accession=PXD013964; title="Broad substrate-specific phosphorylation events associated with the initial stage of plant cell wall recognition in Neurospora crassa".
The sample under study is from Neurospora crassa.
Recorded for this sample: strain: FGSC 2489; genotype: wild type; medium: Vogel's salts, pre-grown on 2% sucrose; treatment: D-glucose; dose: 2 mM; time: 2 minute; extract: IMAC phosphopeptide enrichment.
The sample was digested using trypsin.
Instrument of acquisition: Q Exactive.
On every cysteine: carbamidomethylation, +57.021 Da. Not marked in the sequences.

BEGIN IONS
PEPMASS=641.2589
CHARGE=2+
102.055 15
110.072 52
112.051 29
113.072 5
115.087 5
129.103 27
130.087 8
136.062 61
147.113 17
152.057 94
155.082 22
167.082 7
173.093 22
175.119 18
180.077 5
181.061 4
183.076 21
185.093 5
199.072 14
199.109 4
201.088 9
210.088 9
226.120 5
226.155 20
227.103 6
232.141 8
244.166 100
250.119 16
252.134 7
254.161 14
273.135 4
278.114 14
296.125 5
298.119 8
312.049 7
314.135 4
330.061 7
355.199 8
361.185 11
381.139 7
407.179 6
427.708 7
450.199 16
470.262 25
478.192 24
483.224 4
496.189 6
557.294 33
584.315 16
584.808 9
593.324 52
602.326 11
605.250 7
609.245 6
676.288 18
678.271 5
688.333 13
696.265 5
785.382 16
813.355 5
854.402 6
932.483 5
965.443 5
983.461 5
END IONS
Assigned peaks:
mz,ion
102.055,a1
129.103,y1-H2O
130.087,y1-NH3
147.113,y1
173.093,a2
183.076,b2-H2O
201.088,b2
226.155,y2-H2O
244.166,y2
296.125,int SPE-H2O
314.135,int SPE
355.199,y3-H2O
427.708,y8-H3PO4++
470.262,y4
557.294,y5
688.333,y6
785.382,y7
854.402,y8-H3PO4
983.461,y9-H3PO4
Interpretation: EAES(ph)PMSPEPK
Estimated confidence: near certain, 99%
Formula: C50H81N12O23PS | Error: +2.9 ppm | Backbone bonds with an ion: 7 of 10 | Source protein: Protein transport protein sec31 (sec31, Q873A1) | Protein positions: 479-489 | Taxon: Neurospora crassa